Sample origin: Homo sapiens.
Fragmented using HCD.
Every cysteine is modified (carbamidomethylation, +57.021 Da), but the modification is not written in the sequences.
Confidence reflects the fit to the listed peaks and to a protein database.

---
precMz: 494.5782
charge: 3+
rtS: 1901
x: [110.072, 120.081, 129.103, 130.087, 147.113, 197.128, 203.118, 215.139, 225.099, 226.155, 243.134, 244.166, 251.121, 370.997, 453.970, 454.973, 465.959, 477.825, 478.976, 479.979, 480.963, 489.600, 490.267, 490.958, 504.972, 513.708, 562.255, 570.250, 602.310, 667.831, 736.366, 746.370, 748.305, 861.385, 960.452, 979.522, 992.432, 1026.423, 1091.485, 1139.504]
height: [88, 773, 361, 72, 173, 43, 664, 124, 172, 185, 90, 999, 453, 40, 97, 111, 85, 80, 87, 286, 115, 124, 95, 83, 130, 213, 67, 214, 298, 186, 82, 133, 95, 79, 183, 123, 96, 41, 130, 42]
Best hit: FMSHHQEELVPK - almost certain
Modifications: none | Formula: C66H100N18O19S | Monoisotopic mass: 1480.7133 Da | Bond coverage: 7 of 11 | Protein match: Solute carrier family 2, facilitated glucose transporter member 12 (SLC2A12, Q8TD20) | Organism: Homo sapiens | Neutral mass: 1480.713 Da
Explained peaks: 244.17 y2, 120.08 imm. F, 251.12 a2, 129.10 y1-H2O, 602.31 y10(2+), 570.25 b9(2+), 513.71 b8(2+), 667.83 y11(2+), 226.16 y2-H2O, 147.11 y1, 225.10 SH internal, 215.14 EL-CO internal, 979.52 y8, 490.27 y8(2+), 243.13 EL internal, 110.07 imm. H, 130.09 y1-NH3, 197.13 VP internal, 1139.50 b9